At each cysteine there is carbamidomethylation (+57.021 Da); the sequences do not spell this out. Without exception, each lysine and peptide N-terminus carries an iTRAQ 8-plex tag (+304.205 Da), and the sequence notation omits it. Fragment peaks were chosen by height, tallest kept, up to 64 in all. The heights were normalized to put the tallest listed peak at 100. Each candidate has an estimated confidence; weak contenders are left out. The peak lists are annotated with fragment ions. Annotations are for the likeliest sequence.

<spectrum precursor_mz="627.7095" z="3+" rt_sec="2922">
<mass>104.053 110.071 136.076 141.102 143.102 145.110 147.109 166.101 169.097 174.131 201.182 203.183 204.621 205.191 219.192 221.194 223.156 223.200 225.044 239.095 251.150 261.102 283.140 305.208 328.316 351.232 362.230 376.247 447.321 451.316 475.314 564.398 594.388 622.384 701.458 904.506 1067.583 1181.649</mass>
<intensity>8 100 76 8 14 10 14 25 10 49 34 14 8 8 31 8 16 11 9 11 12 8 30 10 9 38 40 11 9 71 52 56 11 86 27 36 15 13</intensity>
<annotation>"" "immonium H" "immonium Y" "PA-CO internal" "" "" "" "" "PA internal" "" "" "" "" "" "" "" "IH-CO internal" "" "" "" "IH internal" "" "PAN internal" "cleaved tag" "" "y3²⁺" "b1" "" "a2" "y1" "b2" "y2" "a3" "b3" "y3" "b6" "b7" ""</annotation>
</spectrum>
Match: GIFPANYIHLK, probability 0.99
Calculated mass: 1880.1134 Da
Mass error: -3.6 ppm
Explained intensity: 70%
Bond coverage: 8 of 10
Observed mass: 1880.107 Da
Stretches of unproven order: P4-N6

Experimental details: The protein sample was treated with trypsin for digestion. Note that the instrument was Q Exactive.